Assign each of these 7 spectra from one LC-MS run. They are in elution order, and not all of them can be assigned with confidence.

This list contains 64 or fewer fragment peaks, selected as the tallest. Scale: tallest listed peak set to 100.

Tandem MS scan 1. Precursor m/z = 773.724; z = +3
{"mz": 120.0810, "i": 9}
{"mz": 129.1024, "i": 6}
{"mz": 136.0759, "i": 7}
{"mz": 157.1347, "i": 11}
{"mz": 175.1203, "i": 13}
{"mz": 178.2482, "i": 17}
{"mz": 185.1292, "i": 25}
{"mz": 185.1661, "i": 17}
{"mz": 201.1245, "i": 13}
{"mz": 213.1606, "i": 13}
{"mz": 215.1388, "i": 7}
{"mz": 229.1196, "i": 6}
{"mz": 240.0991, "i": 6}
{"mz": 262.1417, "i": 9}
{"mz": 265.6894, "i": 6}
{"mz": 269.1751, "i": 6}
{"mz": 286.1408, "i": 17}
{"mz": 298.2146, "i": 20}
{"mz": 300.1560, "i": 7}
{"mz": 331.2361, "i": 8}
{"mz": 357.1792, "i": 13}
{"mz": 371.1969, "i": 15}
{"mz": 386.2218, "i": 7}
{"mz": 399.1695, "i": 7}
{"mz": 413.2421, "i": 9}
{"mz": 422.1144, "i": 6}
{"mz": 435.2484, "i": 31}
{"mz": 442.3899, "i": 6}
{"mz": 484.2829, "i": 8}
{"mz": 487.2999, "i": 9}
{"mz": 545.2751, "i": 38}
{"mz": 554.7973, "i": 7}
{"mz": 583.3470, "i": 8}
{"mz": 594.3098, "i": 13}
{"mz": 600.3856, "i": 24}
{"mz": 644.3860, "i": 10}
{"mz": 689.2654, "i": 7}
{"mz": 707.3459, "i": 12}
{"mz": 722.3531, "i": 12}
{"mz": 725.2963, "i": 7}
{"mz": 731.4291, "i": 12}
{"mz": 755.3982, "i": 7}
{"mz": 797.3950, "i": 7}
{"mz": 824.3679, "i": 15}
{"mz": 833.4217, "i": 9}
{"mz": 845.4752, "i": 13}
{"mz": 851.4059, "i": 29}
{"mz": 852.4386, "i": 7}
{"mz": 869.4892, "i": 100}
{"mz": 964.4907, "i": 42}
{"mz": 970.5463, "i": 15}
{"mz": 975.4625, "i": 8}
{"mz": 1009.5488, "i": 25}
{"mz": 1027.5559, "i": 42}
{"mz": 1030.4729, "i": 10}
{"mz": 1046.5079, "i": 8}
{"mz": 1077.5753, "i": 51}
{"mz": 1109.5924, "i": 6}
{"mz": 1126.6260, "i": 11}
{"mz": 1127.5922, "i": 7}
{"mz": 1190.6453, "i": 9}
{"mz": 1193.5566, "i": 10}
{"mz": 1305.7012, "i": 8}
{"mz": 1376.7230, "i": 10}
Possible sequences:
#1 ALLAGFAGAC[Carbamidomethyl]GGM[Oxidation]VGTPGDLVNVR - probable, 90%
Calculated monoisotopic mass: 2318.1511 Da
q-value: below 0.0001
Stretches of unproven order: A1-L2, A4-A7, G8-G12, P17-D19, V21-V23
Peak assignments:
| m/z | ion |
|---|---|
| 120.0810 | F immonium |
| 157.1347 | a2 |
| 175.1203 | y1 |
| 185.1292 | b2 |
| 185.1661 | internal LV-CO |
| 201.1245 | internal DL-CO |
| 213.1606 | internal LV |
| 229.1196 | internal DL |
| 286.1408 | internal GDL |
| 298.2146 | b3 |
| 435.2484 | y8 2+ |
| 487.2999 | y4 |
| 600.3856 | y5 |
| 644.3860 | b7 |
| 869.4892 | y8 |
| 970.5463 | y9 |
| 1009.5488 | y10-H2O |
| 1027.5559 | y10 |
| 1046.5079 | b12 |
| 1109.5924 | y11-NH3 |
| 1126.6260 | y11 |
| 1193.5566 | b13 |

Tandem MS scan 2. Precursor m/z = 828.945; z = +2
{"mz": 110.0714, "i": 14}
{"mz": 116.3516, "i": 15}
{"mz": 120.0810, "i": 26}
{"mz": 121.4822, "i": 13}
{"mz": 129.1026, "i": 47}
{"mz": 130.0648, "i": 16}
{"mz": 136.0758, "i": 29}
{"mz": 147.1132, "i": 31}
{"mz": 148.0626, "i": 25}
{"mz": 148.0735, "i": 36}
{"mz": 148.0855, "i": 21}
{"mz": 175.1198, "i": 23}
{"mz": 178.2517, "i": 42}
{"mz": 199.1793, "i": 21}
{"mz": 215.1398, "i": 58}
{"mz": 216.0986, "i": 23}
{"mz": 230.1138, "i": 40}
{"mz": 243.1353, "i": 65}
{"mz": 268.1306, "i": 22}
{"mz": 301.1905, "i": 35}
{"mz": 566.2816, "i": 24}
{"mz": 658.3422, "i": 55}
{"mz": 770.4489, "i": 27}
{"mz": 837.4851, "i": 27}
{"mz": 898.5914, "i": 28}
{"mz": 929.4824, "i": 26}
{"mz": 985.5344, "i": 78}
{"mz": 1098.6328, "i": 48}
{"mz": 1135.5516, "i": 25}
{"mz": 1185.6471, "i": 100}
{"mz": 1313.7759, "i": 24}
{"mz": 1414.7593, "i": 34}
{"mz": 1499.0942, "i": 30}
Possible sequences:
#1 LETQSLNTFLSYIK - probable, 90%
Calculated monoisotopic mass: 1655.8770 Da
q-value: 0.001
Stretches of unproven order: L1-E2, T3-Q4, N7-T8, F9-I13
Peak assignments:
| m/z | ion |
|---|---|
| 120.0810 | F immonium |
| 129.1026 | y1-H2O |
| 136.0758 | Y immonium |
| 147.1132 | y1 |
| 215.1398 | a2 |
| 216.0986 | internal QS |
| 230.1138 | internal TQ |
| 243.1353 | b2 |
| 770.4489 | y6 |
| 985.5344 | y8 |
| 1098.6328 | y9 |
| 1185.6471 | y10 |
| 1414.7593 | y12 |

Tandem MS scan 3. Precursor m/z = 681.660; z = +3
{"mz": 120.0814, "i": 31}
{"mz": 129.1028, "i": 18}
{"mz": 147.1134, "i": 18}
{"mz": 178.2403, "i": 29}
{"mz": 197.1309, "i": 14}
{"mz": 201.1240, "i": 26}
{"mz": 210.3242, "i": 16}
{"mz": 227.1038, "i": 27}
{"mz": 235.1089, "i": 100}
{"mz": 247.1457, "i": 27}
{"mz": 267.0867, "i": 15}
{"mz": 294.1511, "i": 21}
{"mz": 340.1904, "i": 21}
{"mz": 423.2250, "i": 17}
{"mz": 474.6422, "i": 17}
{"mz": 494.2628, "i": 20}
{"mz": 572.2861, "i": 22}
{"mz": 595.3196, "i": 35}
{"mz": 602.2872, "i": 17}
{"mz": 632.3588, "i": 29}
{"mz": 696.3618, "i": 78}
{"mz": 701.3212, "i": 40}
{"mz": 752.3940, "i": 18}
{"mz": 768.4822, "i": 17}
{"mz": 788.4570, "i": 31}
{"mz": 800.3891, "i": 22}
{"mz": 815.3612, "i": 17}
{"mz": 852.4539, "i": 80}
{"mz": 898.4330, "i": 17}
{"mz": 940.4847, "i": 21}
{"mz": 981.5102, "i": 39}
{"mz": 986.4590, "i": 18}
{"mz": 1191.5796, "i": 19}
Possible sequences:
#1 DFPELTMEVEGVTTSIM[Oxidation]K - probable, 90%
Calculated monoisotopic mass: 2041.9588 Da
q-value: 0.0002
Stretches of unproven order: D1-L5, T6-V9, G11-V12, S15-I16
Peak assignments:
| m/z | ion |
|---|---|
| 120.0814 | F immonium |
| 129.1028 | y1-H2O |
| 147.1134 | y1 |
| 201.1240 | internal VT |
| 227.1038 | internal PE |
| 235.1089 | a2 |
| 294.1511 | y2 |
| 340.1904 | internal PEL |
| 494.2628 | y4 |
| 595.3196 | y5 |
| 602.2872 | b5 |
| 696.3618 | y6 |
| 701.3212 | internal PELTME |
| 788.4570 | y8-CH4SO |
| 852.4539 | y8 |
| 981.5102 | y9 |
| 1191.5796 | y11-H2O |

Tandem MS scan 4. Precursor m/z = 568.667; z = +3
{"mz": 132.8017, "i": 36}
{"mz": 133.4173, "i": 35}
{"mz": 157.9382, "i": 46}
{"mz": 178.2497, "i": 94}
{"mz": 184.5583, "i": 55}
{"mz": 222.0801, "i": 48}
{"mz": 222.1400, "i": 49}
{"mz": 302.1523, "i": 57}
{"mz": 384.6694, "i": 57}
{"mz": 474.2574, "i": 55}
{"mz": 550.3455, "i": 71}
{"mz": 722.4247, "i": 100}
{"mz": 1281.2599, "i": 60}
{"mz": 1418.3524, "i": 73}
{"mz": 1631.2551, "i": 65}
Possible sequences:
#1 MAVLGLGGGLLTAYLVR - uncertain, 60%
Peak assignments:
| m/z | ion |
|---|---|
| 302.1523 | b3 |
| 550.3455 | y4 |
| 722.4247 | y6 |

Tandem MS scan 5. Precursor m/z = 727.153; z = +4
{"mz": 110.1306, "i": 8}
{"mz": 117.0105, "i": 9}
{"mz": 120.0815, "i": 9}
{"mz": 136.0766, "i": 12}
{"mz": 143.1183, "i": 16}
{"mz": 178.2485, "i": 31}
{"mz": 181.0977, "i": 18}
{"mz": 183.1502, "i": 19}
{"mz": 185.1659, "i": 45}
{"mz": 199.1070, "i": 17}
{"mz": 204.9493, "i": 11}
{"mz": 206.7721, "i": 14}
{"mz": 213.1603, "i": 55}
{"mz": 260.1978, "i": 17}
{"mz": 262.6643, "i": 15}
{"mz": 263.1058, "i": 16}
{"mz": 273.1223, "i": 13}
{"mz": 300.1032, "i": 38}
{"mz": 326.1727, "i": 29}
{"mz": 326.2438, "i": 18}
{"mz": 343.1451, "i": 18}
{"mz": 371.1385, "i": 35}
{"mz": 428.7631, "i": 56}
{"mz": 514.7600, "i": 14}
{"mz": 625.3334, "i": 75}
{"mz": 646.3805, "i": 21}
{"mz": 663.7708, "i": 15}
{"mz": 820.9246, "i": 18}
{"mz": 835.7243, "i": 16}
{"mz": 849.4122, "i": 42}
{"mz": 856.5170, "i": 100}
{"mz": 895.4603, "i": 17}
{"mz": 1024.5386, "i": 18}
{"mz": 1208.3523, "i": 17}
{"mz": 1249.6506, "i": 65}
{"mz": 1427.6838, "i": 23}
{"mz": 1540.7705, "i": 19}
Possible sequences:
#1 IVISNAFIDLHEASELPTVPIDLASKL - uncertain, 60%
Peak assignments:
| m/z | ion |
|---|---|
| 120.0815 | F immonium |
| 185.1659 | a2 |
| 213.1603 | b2 |
| 260.1978 | y2 |
| 273.1223 | internal SNA |
| 326.1727 | internal PID |
| 326.2438 | b3 |
| 428.7631 | y8 2+ |
| 646.3805 | y6 |
| 856.5170 | y8 |

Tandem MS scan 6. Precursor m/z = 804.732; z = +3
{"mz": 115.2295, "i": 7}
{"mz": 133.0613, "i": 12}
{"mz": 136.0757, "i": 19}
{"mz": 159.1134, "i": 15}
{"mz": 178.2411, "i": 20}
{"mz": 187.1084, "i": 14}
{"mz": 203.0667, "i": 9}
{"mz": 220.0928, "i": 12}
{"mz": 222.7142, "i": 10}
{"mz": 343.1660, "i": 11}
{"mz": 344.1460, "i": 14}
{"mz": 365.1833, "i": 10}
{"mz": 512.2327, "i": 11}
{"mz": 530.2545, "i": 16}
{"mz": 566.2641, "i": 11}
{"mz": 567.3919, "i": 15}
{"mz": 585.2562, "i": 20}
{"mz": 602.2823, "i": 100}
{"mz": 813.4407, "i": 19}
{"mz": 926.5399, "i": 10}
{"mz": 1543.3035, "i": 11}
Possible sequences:
#1 SVVDEVIALYIDATYSAPPSTSN - probable, 90%
Calculated monoisotopic mass: 2411.1744 Da
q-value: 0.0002
Stretches of unproven order: S1-V2, V3-E5, V6-A8, L9-A17, P18-T21
Peak assignments:
| m/z | ion |
|---|---|
| 133.0613 | y1 |
| 136.0757 | Y immonium |
| 159.1134 | a2 |
| 187.1084 | b2 |
| 203.0667 | y2-NH3 |
| 220.0928 | y2 |
| 344.1460 | internal VDE |
| 512.2327 | b5-H2O |
| 530.2545 | b5 |
| 585.2562 | y6-NH3 |
| 602.2823 | y6 |
| 813.4407 | b8 |

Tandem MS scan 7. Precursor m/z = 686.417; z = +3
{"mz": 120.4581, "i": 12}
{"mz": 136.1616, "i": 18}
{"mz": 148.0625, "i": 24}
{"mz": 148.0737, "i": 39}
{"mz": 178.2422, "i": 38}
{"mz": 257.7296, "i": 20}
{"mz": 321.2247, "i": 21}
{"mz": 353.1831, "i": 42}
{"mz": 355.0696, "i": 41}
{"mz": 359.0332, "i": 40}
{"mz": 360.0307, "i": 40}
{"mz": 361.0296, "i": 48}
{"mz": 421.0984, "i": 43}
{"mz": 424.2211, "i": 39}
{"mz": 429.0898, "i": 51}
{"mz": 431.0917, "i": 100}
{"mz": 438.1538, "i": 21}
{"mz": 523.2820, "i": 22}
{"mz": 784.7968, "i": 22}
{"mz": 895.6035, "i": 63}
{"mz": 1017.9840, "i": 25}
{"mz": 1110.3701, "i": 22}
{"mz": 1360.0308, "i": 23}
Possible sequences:
#1 [Gln->pyro-Glu]-QIQAVLDANLLPVLINVLK - uncertain, 60%
Peak assignments:
| m/z | ion |
|---|---|
| 353.1831 | b3 |
| 424.2211 | b4 |
| 523.2820 | b5 |
| 895.6035 | y8 |

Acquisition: Taxonomy: Caenorhabditis elegans. Conditions of this sample: material: whole body; genotype: wild type; treatment: Pseudomonas lurida MYb11; time: 12 h post L4 (young adult); medium: peptone-free medium plates. The enzyme used for digestion was trypsin. The peptide ions were fragmented by HCD; the mass spectrometer was Orbitrap Fusion Lumos.